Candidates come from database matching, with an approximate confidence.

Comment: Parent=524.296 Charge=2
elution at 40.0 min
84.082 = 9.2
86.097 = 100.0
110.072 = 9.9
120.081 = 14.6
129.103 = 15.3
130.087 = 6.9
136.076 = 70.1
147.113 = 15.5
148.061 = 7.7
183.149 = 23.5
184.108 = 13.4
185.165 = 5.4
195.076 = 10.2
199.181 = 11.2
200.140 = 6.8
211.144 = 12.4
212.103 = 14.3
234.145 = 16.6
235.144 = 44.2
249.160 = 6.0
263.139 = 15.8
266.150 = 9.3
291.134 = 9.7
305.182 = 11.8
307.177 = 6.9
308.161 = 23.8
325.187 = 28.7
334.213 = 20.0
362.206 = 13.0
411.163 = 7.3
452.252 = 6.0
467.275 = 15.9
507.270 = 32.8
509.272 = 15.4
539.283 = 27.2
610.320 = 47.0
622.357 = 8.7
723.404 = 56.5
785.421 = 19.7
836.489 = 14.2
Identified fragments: y1 +K 147.113, y2 +S 234.145, y3 +A 305.182, y4 +F 452.252, y5 +S 539.283, y6 +A 610.320, y7 +L 723.404, y7 2+ 362.206, y8 +I 836.489, y9 2+ +P 467.275, b2 +NP 212.103, b3 +I 325.187, y1-H2O 129.103, y1-NH3 130.087, b2-NH3 195.076, b3-H2O 307.177, b3-NH3 308.161, a2 184.108, internal PI-CO 183.149, internal PI 211.144, Imm-K-NH3 84.082, Imm-L/I 86.097, Imm-F 120.081
Candidates, best first:
* NPILASFASK (99%)
PTMs: none | Elemental formula: C48H78N12O14 | Calculated monoisotopic mass: 1046.5760 Da | Intensity explained: 63% | Backbone bonds with an ion: 9 of 9 | From protein: ATP-dependent DNA helicase RecG (GPY51_12160, A0A6L9JPD1) | Location: 335-344 | Organism: Photorhabdus laumondii | Measured neutral mass: 1046.577 Da

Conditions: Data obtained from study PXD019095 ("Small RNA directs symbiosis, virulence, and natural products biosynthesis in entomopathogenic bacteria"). Source species: Photorhabdus laumondii. Proteolysis: trypsin. Instrument for these spectra: Q Exactive.